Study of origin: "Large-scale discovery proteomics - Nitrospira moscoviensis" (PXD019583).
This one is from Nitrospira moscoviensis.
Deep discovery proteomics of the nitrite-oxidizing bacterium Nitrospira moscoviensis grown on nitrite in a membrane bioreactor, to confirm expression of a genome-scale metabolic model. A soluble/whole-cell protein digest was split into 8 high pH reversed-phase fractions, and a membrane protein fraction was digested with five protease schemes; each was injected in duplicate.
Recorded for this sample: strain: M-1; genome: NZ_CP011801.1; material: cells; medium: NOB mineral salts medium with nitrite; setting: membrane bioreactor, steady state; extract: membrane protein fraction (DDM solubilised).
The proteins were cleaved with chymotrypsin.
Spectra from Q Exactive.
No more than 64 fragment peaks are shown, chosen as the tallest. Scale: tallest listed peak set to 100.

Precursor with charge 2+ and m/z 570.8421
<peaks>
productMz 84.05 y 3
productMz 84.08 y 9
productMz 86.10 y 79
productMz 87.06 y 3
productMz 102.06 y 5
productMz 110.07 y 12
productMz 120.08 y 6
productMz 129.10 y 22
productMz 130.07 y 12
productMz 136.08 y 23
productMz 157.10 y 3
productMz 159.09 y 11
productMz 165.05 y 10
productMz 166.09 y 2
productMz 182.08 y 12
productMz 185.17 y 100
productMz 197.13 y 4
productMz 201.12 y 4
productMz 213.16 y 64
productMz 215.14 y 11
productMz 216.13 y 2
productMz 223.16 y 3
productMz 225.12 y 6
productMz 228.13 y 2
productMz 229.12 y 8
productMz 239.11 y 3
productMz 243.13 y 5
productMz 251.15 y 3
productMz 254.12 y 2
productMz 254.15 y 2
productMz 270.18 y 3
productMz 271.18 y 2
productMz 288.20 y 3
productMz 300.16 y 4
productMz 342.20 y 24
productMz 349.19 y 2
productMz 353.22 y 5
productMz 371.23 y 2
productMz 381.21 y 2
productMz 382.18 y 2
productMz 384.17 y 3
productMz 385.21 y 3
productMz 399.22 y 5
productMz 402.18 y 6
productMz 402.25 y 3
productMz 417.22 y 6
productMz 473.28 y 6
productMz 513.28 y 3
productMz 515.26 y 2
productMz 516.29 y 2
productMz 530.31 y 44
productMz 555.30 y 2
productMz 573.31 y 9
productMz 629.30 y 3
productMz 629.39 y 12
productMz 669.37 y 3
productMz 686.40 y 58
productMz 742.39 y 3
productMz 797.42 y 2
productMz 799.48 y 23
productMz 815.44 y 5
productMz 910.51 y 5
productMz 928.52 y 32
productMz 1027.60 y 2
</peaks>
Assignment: LVELGVGANRL (confidence 99%)
Calculated mass: 1139.6663 Da
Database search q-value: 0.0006
Protein: Peptidoglycan-associated protein (pal, A0A0K2GHI3)
Position in protein: 202-212
Organism: Nitrospira moscoviensis
Measured neutral mass: 1139.670 Da
Order not fixed by the main ion series: G5-V6, R10-L11
Interpreted peaks:
288.20 → y2
402.25 → y3
473.28 → y4
530.31 → y5
686.40 → y7
799.48 → y8
928.52 → y9
1027.60 → y10
213.16 → b2
342.20 → b3
271.18 → y2-NH3
513.28 → y5-NH3
669.37 → y7-NH3
910.51 → y9-H2O
185.17 → a2
129.10 → internal GV-CO
157.10 → internal GV
201.12 → internal VE-CO
215.14 → internal EL-CO
225.12 → internal EL-H2O
228.13 → internal VGA
229.12 → internal VE
243.13 → internal EL
270.18 → internal LGV
300.16 → internal ELG
399.22 → internal VELG
84.05 → Imm-E-H2O
86.10 → Imm-L/I
87.06 → Imm-N
102.06 → Imm-E